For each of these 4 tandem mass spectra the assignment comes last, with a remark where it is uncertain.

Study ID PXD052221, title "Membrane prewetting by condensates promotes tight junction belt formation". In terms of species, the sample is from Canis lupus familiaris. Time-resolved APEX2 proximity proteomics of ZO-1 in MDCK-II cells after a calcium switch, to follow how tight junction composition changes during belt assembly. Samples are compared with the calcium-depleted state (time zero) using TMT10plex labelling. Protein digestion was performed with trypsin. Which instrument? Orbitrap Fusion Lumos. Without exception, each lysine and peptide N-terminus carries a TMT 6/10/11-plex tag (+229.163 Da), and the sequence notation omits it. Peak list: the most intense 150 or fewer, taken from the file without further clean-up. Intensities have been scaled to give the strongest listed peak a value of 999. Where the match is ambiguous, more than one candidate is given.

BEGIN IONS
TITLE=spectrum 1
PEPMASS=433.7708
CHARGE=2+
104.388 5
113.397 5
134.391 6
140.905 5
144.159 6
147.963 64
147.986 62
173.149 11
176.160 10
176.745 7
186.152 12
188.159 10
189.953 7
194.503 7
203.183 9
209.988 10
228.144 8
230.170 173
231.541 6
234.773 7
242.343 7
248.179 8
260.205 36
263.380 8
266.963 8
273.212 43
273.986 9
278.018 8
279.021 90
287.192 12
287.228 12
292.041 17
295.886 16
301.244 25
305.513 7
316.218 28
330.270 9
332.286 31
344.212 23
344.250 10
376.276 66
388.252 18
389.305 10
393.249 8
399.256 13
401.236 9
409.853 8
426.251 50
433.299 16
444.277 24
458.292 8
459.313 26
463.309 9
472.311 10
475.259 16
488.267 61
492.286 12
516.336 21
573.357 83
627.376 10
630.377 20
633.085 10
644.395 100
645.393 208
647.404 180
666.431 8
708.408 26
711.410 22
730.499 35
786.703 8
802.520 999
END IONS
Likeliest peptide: no peptide assigned
Observed mass: 865.527 Da

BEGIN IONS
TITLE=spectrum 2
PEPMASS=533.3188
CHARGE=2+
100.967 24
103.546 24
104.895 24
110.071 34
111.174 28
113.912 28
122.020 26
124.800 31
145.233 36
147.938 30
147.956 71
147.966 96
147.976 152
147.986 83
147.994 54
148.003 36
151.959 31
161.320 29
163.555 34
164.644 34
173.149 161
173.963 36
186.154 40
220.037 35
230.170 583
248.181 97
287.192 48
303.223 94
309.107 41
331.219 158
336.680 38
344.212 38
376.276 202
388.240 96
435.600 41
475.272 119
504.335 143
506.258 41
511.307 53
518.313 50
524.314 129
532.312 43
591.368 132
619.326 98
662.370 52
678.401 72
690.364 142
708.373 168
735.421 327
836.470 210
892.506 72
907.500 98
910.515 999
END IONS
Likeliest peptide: TGSSGAK (85%)
Formula: C39[13C]8H82N10[15N]2O15 | Observed mass: 1064.623 Da
Explained peaks: 376.276 -> y1+, 504.335 -> y3+, 591.368 -> y4+, 678.401 -> y5+, 735.421 -> y6+, 331.219 -> b1+, 388.240 -> b2+, 475.272 -> b3+, 619.326 -> b5+, 690.364 -> b6+, 303.223 -> a1+, 662.370 -> a6+, 524.314 -> parent-H2O++, 230.170 -> intact tag

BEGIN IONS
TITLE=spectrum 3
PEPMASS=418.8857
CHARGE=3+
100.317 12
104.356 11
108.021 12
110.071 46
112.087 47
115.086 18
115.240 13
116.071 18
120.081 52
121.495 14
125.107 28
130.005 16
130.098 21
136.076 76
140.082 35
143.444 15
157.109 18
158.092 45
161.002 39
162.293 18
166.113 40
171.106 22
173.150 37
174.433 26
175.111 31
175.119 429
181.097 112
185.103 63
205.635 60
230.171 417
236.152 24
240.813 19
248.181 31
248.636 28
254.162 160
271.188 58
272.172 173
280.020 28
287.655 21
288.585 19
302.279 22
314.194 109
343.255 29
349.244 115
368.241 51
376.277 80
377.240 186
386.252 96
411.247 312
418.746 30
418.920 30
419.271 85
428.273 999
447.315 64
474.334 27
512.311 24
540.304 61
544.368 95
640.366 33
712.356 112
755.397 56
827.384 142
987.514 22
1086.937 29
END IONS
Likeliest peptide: FYGDDPRR (85%)
Formula: C53[13C]4H84N15[15N]O16 | Observed mass: 1253.635 Da
Explained peaks: 175.119 -> y1+, 166.113 -> y2++, 428.273 -> y3+, 377.240 -> b1+, 540.304 -> b2+, 712.356 -> b4+, 827.384 -> b5+, 157.109 -> y1-H2O+, 158.092 -> y1-NH3+, 314.194 -> y2-NH3+, 411.247 -> y3-NH3+, 349.244 -> a1+, 512.311 -> a2+, 254.162 -> internal PR, 112.087 -> imm R-NH3, 120.081 -> imm F, 136.076 -> imm Y, 230.171 -> intact tag

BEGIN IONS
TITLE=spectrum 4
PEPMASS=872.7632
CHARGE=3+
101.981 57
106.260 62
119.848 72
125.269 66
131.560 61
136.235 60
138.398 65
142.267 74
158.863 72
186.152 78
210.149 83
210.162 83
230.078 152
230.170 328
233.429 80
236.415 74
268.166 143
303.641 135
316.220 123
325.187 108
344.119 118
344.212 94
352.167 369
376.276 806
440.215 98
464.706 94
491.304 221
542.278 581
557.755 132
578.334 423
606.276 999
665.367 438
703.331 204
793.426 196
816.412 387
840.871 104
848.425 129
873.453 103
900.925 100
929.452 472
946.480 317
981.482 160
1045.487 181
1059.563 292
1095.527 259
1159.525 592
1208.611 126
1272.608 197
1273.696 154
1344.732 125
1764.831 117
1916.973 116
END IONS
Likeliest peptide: not identified
Observed mass: 2615.268 Da